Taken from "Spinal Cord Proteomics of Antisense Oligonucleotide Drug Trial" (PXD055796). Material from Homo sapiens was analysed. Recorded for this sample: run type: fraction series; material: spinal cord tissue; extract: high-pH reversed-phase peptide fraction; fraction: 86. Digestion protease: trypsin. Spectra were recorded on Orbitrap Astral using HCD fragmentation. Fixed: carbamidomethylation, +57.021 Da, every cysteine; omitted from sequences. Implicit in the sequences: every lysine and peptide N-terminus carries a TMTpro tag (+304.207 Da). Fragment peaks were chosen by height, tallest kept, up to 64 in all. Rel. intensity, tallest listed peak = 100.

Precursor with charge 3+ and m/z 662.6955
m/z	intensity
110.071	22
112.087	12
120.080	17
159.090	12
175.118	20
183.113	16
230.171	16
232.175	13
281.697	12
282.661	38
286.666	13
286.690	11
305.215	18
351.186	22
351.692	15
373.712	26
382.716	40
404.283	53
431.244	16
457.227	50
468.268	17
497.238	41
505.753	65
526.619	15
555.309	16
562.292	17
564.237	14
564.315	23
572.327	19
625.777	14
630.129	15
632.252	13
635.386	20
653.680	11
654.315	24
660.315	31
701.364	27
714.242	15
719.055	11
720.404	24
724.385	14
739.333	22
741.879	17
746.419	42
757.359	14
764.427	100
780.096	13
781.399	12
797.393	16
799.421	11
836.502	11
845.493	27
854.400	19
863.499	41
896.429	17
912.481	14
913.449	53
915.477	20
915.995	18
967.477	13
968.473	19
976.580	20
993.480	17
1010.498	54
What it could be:
1) VCVTVLPPDESGRPR (secure)
PTMs: only the fixed ones
Molecular formula: C79[13C]7H145N23[15N]2O26S
Theoretical neutral mass: 1985.0689 Da
Error: -2.1 ppm
Intensity explained: 54%
Cleavages seen: 9 of 14
From protein: Signal-induced proliferation-associated protein 1 (SIPA1, Q96FS4)
Location: 754-768
Taxon: Homo sapiens
Measured neutral mass: 1985.065 Da
Marked peaks:
112.087,imm R-NH3
175.118,y1
286.666,y5(2+)
305.215,intact tag
351.186,y6(2+)
404.283,b1
457.227,y8(2+)
468.268,y4-NH3
497.238,y9-NH3(2+)
505.753,y9(2+)
555.309,y5-NH3
562.292,y10(2+)
564.315,b2
572.327,y5
635.386,a3
701.364,y6
746.419,b4-H2O
764.427,b4
845.493,b5-H2O
863.499,b5
896.429,y8-NH3
913.449,y8
976.580,b6
993.480,y9-NH3
1010.498,y9